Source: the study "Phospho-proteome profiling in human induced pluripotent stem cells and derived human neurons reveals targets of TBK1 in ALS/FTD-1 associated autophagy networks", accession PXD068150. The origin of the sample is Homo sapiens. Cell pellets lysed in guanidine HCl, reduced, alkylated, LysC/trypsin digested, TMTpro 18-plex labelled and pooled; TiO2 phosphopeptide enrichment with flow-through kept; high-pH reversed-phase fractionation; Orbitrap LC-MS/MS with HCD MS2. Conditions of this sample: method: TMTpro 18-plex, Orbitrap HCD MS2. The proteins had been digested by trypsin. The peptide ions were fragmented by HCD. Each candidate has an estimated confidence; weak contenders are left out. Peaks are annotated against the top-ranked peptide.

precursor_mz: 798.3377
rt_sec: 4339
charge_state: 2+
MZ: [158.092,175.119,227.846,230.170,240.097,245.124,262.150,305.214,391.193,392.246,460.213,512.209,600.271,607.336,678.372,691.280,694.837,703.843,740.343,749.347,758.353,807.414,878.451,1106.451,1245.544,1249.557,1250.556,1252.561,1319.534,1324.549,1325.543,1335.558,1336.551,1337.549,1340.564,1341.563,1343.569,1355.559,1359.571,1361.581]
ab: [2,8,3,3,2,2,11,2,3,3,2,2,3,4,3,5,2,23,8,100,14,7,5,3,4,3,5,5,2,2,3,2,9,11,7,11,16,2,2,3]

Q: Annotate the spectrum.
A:
mz,ion
158.092,y1-NH3
175.119,y1
245.124,y2-NH3
262.150,y2
305.214,intact tag
391.193,y3
392.246,b1
460.213,y4-H3PO4
607.336,b3
678.372,b4
691.280,y6-H3PO4
749.347,parent-H3PO4^2
807.414,b5
878.451,b6
1106.451,y10-H3PO4

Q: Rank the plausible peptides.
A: (tmtpro)-SSQAEAC(cam)S(ph)ESR - 99%

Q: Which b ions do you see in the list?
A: b1, b3, b4, b5 and b6.

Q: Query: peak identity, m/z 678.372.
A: m/z 678.372 is identified as b4, representing the first 4 residues (SSQA), charge 1+.